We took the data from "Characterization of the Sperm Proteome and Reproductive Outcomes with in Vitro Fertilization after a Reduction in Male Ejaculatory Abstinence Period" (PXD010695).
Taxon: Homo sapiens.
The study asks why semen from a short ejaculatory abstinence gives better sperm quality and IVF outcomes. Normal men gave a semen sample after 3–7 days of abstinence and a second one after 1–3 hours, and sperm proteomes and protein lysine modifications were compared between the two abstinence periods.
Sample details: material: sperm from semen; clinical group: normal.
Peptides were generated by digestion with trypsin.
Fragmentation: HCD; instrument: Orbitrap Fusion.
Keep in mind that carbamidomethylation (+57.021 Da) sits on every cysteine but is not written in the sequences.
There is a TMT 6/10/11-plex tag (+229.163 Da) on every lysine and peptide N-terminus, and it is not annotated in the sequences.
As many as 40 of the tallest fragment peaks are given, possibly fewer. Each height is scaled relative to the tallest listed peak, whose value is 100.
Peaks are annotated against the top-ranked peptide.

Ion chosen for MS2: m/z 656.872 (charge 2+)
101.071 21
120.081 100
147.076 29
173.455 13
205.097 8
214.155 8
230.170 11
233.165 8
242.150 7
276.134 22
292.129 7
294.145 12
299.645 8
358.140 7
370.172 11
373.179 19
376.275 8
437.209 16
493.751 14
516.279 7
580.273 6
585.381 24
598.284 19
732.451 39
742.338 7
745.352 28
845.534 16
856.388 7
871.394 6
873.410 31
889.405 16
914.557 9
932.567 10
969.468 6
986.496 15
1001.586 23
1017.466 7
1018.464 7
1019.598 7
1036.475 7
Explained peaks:
147.076 → y1 +Q
294.145 → y2 +F
585.381 → b3 +LIE
732.451 → b4 +F
845.534 → b5 +L
932.567 → b6 +S
1019.598 → b7 +S
276.134 → y2-H2O
914.557 → b6-H2O
1001.586 → b7-H2O
101.071 → immonium Q
120.081 → immonium F
230.170 → whole tag
Assignment: LIEFLSSFQ
Estimated confidence: very strong
Mods: only the fixed ones; Elemental formula: C60[13C]4H98N11[15N]O17; Calculated monoisotopic mass: 1311.7277 Da; Explained intensity: 51%; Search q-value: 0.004; Protein: Calcium-binding protein 39-like (CAB39L, Q9H9S4); Residues: 301-309; Organism: Homo sapiens; Measured neutral mass: 1311.729 Da; Specificity: one end was not made by the enzyme